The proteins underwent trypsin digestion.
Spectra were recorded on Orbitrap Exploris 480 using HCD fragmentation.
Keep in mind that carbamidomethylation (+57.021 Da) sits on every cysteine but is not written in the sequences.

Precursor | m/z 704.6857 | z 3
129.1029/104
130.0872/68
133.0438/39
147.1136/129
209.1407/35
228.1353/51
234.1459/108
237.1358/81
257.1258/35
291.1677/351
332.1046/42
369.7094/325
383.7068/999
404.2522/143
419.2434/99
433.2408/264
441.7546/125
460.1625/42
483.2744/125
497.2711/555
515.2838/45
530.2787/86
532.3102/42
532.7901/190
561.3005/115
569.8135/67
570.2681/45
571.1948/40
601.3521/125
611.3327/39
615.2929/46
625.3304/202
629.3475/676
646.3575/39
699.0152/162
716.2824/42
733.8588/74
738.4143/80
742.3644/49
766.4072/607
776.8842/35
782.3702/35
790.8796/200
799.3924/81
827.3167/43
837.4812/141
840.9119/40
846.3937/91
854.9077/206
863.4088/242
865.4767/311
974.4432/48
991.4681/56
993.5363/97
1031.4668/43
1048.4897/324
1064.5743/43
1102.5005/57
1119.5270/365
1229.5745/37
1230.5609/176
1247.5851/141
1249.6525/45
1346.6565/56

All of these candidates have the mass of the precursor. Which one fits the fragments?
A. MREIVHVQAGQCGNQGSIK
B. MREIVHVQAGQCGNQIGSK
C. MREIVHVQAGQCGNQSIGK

It's B: MREIVHVQAGQCGNQIGSK. Totals of matched b and y ions: 27 for A, 29 for B and 27 for C.

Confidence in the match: high, 99%
Ion assignments: 147.1136 [y1] | 234.1459 [y2] | 291.1677 [y3] | 404.2522 [y4] | 532.3102 [y5] | 646.3575 [y6] | 863.4088 [y8] | 991.4681 [y9] | 1048.4897 [y10] | 1119.5270 [y11] | 1247.5851 [y12] | 1346.6565 [y13] | 742.3644 [y14^2+] | 530.2787 [b4] | 629.3475 [b5] | 766.4072 [b6] | 383.7068 [b6^2+] | 865.4767 [b7] | 433.2408 [b7^2+] | 993.5363 [b8] | 497.2711 [b8^2+] | 1064.5743 [b9] | 532.7901 [b9^2+] | 561.3005 [b10^2+] | 1249.6525 [b11] | 625.3304 [b11^2+] | 733.8588 [b13^2+] | 790.8796 [b14^2+] | 854.9077 [b15^2+] | 129.1029 [y1-18] | 130.0872 [y1-17] | 515.2838 [y5-17] | 974.4432 [y9-17] | 1031.4668 [y10-17] | 1102.5005 [y11-17] | 1229.5745 [y12-18] | 1230.5609 [y12-17] | 615.2929 [y12-18^2+] | 611.3327 [b5-18] | 782.3702 [b14-17^2+] | 601.3521 [a5] | 738.4143 [a6] | 837.4812 [a7] | 699.0152 [precursor-17^3+] | 209.1407 [int VH-28] | 228.1353 [int VQ] | 237.1358 [int VH] | 257.1258 [int QAG] | 332.1046 [int CGN] | 460.1625 [int QCGN] | 133.0438 [imm C(cam)]